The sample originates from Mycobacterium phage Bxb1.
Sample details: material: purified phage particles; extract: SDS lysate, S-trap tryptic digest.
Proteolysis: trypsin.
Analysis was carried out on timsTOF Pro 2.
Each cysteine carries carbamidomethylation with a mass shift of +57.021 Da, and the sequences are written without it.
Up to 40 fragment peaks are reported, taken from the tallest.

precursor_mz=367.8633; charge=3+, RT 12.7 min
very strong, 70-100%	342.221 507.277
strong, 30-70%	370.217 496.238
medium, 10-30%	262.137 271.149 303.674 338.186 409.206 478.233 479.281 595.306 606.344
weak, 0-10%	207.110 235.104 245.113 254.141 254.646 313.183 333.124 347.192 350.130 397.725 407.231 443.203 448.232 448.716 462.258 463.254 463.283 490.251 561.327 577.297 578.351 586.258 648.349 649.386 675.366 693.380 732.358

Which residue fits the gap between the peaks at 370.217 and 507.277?
It works out to 137.060, which fits histidine (H) (residue mass 137.059).

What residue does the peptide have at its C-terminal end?
K, that is, lysine.

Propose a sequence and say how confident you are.
RNVHVSFDK (very strong)

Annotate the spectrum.
y2-NH3 (245.113), b4^2 (254.141), y2 (262.137), b2 (271.149), b5^2 (303.674), b6-H2O^2 (338.186), a3 (342.221), b6^2 (347.192), int(SFD) (350.130), b3 (370.217), y3 (409.206), b8^2 (478.233), a4 (479.281), b4-NH3 (490.251), y4 (496.238), b4 (507.277), y5-H2O (577.297), a5 (578.351), y5 (595.306), b5 (606.344), b6-H2O (675.366), b6 (693.380), y6 (732.358)

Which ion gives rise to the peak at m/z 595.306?
The ion y5 accounts for m/z 595.306: the last 5 residues (VSFDK), charge 1+.

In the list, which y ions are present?
y2, y3, y4, y5 and y6.

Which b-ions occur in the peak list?
b2, b3, b4, b5, b6 and b8.

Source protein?
Minor tail protein (25, Q9B096), residues 92 to 100.